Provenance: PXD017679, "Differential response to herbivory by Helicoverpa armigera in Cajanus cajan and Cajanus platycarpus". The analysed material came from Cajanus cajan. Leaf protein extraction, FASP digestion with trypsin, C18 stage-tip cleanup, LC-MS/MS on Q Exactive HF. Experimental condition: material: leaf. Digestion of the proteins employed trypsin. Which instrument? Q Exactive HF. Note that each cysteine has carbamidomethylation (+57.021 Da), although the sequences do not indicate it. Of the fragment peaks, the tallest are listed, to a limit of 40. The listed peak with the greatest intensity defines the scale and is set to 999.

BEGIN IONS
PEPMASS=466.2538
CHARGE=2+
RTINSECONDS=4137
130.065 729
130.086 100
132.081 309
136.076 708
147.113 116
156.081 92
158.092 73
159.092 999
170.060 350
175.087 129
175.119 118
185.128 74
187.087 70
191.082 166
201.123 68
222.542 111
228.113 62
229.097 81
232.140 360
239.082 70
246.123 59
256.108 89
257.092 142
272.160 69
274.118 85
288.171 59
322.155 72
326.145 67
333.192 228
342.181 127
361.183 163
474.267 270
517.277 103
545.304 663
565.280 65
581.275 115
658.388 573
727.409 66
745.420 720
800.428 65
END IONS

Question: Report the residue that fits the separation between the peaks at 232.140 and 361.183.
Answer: The gap is 129.043, which matches glutamate (E), residue mass 129.043.

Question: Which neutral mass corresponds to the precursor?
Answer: 930.493 Da, obtained as 2 × (m/z − 1.00728).

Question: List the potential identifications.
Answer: WSLALEGR
How sure: 99%
Also possible: none

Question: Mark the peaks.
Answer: 175.119 [y1]; 232.140 [y2]; 361.183 [y3]; 474.267 [y4]; 545.304 [y5]; 658.388 [y6]; 745.420 [y7]; 274.118 [b2]; 158.092 [y1-NH3]; 727.409 [y7-H2O]; 256.108 [b2-H2O]; 246.123 [a2]; 185.128 [int. LA]; 201.123 [int. SL]; 272.160 [int. SLA]; 159.092 [W immonium]

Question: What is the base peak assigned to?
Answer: The ion at m/z 159.092 is W immonium, corresponding to the immonium ion of tryptophan.

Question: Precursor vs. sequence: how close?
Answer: From the calculated m/z, 466.2534, an error of +0.8 ppm follows.

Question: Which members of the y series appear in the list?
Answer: y1, y2, y3, y4, y5, y6 and y7.

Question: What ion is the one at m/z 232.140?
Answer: The identity of the m/z 232.140 peak is y2: the last 2 residues (GR), charge 1+.